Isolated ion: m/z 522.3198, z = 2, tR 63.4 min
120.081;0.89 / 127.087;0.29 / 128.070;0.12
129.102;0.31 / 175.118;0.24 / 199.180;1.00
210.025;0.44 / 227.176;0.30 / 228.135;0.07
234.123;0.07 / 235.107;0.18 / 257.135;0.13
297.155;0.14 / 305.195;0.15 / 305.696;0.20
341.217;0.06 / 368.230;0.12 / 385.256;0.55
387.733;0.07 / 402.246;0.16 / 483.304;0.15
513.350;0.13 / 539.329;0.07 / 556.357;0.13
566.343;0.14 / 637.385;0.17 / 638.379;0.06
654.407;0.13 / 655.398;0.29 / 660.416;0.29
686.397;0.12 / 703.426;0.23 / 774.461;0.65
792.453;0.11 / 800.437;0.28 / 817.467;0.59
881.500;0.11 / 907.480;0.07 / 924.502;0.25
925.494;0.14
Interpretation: LLNFK[Carbamyl]PLR
ID confidence: good, 90%
Runners-up: none
Mods: carbamylation on K5
Molecular formula: C49H82N14O11
Calculated mass: 1042.6287 Da
Precursor mass error: -3.5 ppm
Cleavages seen: 5 of 7
Precursor neutral mass: 1042.625 Da
Fragment matches: 120.081 = F immonium, 175.118 = y1, 199.180 = a2, 227.176 = b2, 228.135 = internal LN, 341.217 = b3, 368.230 = y3-NH3, 385.256 = y3, 539.329 = y4-NH3, 556.357 = y4, 686.397 = y5-NH3, 703.426 = y5, 800.437 = y6-NH3, 817.467 = y6

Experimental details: The sample originates from Arabidopsis thaliana. In vitro reconstitution of auxin-triggered, SCF-TIR1-dependent ubiquitylation of the Arabidopsis AUX/IAA proteins IAA7 and IAA12, analysed by LC-MS to map ubiquitylated lysines. Related experiments use DSBU crosslinking mass spectrometry of TIR1-AUX/IAA complexes with and without auxin. Proteins were digested with trypsin. Run on Q Exactive Plus.